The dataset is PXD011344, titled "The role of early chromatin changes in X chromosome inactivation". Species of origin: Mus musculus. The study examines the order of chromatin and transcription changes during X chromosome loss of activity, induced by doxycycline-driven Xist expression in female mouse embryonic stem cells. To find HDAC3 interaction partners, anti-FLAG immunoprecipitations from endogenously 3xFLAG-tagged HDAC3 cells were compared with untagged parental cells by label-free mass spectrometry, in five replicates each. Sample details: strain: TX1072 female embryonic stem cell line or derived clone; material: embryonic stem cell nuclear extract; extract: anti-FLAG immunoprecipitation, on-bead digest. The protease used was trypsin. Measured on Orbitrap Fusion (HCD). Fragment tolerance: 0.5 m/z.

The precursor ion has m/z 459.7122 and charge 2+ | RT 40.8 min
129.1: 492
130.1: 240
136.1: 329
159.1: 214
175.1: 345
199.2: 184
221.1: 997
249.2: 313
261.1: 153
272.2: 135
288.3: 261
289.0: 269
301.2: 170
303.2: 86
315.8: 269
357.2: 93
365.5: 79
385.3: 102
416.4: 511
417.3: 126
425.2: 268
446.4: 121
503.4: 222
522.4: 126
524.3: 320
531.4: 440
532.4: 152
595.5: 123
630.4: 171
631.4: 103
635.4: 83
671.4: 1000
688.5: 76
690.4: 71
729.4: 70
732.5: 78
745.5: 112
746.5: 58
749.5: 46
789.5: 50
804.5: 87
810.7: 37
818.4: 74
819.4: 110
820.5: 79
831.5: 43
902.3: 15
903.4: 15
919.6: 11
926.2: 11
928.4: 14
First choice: EEENELR [80%] / EEENEIR [10%]
Leucine and isoleucine cannot be told apart here.
Precursor neutral mass: 917.410 Da
Fragment ions for the first candidate: 175.1 is y1, 288.3 is y2, 531.4 is y4, 789.5 is y6, 532.4 is y4 iso1